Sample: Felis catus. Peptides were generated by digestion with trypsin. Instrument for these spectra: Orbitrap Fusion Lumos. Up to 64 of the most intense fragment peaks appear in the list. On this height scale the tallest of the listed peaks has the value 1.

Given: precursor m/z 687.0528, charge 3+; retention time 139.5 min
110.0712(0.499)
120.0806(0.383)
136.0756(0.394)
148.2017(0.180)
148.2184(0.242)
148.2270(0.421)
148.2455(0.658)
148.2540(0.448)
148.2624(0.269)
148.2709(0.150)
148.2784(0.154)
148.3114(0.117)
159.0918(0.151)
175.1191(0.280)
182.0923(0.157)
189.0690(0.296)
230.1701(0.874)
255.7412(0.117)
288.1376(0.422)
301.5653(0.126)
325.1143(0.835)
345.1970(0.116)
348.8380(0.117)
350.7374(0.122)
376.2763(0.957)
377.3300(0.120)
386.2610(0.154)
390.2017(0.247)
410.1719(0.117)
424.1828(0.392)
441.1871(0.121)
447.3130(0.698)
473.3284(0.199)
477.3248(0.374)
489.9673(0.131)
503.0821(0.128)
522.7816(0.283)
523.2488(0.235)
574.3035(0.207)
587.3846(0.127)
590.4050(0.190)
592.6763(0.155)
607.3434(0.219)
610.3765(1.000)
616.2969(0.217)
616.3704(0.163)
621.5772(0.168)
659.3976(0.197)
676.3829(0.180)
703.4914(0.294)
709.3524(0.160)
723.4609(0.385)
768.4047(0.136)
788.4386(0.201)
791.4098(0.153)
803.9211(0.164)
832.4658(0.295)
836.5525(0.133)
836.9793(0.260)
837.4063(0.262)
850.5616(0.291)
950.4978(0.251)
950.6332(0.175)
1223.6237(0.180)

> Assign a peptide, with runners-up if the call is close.
MGVVPPGTQVEQLLYAK[TMT6plex] (very high, 99%)

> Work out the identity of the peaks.
376.2763 y1, 447.3130 y2, 610.3765 y3, 723.4609 y4, 836.5525 y5, 836.9793 y13++, 189.0690 b2, 288.1376 b3, 136.0756 Imm-Y, 230.1701 intact tag

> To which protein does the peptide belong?
Sidoreflexin (WBP1L, A0ABI7XDH8), residues 70 to 86.